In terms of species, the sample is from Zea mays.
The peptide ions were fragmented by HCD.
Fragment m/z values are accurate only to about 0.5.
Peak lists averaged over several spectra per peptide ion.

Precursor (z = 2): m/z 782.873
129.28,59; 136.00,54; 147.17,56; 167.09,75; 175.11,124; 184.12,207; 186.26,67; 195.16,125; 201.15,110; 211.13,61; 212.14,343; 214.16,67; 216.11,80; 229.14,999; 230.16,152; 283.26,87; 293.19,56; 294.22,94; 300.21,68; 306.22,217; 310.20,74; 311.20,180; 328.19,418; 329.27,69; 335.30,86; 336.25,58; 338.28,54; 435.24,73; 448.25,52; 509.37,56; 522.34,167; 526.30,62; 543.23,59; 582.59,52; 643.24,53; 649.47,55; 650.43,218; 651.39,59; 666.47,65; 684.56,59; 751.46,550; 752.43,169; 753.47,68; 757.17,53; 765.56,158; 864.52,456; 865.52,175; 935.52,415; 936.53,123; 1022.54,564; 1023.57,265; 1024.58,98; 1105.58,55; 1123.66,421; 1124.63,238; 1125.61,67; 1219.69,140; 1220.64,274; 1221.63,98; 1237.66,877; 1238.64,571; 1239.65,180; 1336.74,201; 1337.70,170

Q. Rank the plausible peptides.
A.
1. NNVNTSALTQSEMR (very high, 99%)

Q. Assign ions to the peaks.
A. y1 (175.11), a2 (201.15), b2-H2O (211.13), b2-NH3 (212.14), b2 (229.14), a3 (300.21), y2 (306.22), b3-H2O (310.20), b3-NH3 (311.20), b3 (328.19), y3 (435.24), y4 (522.34), b5-NH3 (526.30), b5 (543.23), y5 (650.43), y5 M+1 (651.39), y6 (751.46), y6 M+1 (752.43), y7 (864.52), y7 M+1 (865.52), y8 (935.52), y8 M+1 (936.53), y9 (1022.54), y9 M+1 (1023.57), y10-H2O (1105.58), y10 (1123.66), y10 M+1 (1124.63), y11-H2O (1219.69), y11-NH3 (1220.64), y11-NH3 M+1 (1221.63), y11 (1237.66), y11 M+1 (1238.64), y12 (1336.74), y12 M+1 (1337.70)

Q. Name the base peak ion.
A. Assignment for m/z 229.14: b2, i.e. the first 2 residues (NN), charge 1+.

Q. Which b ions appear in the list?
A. b2, b3 and b5.